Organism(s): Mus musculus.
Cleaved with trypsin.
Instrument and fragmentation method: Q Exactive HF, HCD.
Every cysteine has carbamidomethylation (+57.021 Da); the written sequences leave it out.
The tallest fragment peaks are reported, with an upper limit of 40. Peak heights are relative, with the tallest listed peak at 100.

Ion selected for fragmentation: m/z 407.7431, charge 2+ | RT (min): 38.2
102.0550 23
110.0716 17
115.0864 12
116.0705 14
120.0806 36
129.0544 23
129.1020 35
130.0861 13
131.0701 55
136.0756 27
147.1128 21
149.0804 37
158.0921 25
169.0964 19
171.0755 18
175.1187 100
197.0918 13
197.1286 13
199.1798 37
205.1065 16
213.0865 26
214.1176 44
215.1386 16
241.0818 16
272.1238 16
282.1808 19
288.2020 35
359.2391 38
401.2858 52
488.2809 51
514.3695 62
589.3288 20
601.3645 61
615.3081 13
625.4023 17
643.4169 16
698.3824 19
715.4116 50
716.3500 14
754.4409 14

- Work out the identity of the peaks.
  - 175.1187: y1
- 288.2020: y2
- 359.2391: y3
- 488.2809: y4
- 601.3645: y5
- 715.4116: y6
- 214.1176: b2
- 158.0921: y1-17
- 698.3824: y6-17
- 197.0918: b2-17
- 102.0550: immonium E

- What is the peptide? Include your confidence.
  VNIEALR, probability 0.98

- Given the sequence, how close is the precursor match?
  m/z calculated: 407.7427. Resulting error: +1.0 ppm.

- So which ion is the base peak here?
  The peak at m/z 175.1187 is the ion y1, which here means the last residue (R), charge 1+.